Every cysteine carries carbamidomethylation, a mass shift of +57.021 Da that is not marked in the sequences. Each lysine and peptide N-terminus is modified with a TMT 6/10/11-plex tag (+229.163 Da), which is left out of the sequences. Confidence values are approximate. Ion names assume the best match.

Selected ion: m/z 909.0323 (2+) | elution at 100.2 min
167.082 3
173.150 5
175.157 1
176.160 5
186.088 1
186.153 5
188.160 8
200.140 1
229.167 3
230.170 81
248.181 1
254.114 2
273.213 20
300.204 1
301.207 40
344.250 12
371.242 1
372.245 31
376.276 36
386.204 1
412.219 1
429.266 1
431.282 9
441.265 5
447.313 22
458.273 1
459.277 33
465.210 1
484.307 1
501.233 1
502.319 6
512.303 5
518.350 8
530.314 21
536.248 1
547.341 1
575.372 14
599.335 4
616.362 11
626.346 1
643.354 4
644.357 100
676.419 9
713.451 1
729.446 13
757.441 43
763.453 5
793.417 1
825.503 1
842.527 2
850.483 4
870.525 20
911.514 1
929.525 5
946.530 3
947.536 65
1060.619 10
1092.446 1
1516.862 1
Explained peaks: 186.088: int(AN); 230.170: whole tag; 273.213: a(1); 301.207: b(1); 344.250: a(2); 372.245: b(2); 376.276: y(1); 386.204: int(SANI); 431.282: a(3); 441.265: b(3)-H2O; 447.313: y(2); 459.277: b(3); 501.233: int(PSSTGA); 502.319: a(4); 512.303: b(4)-H2O; 518.350: y(3); 530.314: b(4); 575.372: y(4); 616.362: a(5); 626.346: b(5)-H2O; 644.357: b(5); 676.419: y(5); 729.446: a(6); 757.441: b(6); 763.453: y(6); 842.527: a(7); 850.483: y(7); 870.525: b(7); 929.525: y(8)-H2O; 947.536: y(8); 1060.619: y(9); 1516.862: y(14)
Proposed peptide: AASANIIPSSTGAAK - 99%
Intensity explained: 91%; Bond coverage: 14 of 14; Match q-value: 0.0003; Source protein: Glyceraldehyde 3-phosphate dehydrogenase NAD(P) binding domain-containing protein (EMIHUDRAFT_421124, R1F431); Protein positions: 195-209; Organism: Emiliania huxleyi

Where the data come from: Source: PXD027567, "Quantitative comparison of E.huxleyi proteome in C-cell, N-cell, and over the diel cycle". Biological source: Emiliania huxleyi. Enzyme: trypsin. For these measurements the instrument was Q Exactive HF and fragmentation was done by HCD.